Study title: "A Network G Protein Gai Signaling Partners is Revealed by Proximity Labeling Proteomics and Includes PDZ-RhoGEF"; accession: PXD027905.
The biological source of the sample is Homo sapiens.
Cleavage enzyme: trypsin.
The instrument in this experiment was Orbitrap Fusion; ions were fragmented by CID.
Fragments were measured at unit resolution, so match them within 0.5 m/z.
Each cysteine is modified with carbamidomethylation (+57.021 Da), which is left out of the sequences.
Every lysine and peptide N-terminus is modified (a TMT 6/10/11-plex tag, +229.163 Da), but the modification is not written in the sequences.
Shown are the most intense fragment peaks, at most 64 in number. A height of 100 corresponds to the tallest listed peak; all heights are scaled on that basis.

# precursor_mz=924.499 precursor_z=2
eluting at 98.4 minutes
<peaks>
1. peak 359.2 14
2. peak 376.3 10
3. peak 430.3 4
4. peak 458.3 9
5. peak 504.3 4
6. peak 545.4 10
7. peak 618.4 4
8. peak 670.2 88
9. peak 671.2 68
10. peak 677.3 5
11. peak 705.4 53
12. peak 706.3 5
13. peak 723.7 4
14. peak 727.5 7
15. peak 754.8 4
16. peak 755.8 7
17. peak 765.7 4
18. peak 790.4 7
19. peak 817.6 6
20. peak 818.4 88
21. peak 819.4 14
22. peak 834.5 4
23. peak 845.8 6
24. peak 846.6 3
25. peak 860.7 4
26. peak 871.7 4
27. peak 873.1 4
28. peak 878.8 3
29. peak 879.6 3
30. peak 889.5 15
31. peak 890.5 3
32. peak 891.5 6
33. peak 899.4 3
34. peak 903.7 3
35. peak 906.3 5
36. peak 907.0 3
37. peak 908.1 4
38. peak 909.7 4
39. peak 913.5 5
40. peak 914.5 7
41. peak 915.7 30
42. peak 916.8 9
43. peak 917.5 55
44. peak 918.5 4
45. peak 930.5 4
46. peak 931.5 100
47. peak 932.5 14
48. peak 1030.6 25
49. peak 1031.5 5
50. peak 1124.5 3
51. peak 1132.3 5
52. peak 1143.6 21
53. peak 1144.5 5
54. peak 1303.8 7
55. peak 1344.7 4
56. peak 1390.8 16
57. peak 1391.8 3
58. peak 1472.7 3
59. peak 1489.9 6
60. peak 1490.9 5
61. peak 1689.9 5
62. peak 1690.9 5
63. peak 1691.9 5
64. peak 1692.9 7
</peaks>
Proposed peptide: EVSCLVPESNQK
Confidence: almost certain
Modifications: only the fixed ones
Chemical formula: C73[13C]8H136N18[15N]2O26S
Calculated monoisotopic mass: 1846.9864 Da
Explained intensity: 65%
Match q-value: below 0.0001
Source protein: S-adenosylmethionine-dependent nucleotide dehydratase RSAD2 (RSAD2, Q8WXG1)
Measured neutral mass: 1846.983 Da
Residues whose order the peaks leave open: C4-L5
Fragment matches: y1 at 376.3, y2 at 504.3, y3 at 618.4, y5 at 834.5, y6 at 931.5, y7 at 1030.6, y9 at 1303.8, y10 at 1390.8, y11 at 1489.9, b1 at 359.2, b2 at 458.3, b3 at 545.4, b5 at 818.4, b6 at 917.5, b8 at 1143.6, b10 at 1344.7, y6-H2O at 913.5, y6-NH3 at 914.5, b6-H2O at 899.4, a2 at 430.3, a4 at 677.3, a5 at 790.4, a6 at 889.5, y4 or b4 at 705.4, parent-H2O²⁺ at 915.7, b5+i at 819.4, b6+i at 918.5, y6+i at 932.5, y7+i at 1031.5, b8+i at 1144.5, y10+i at 1391.8, y11+i at 1490.9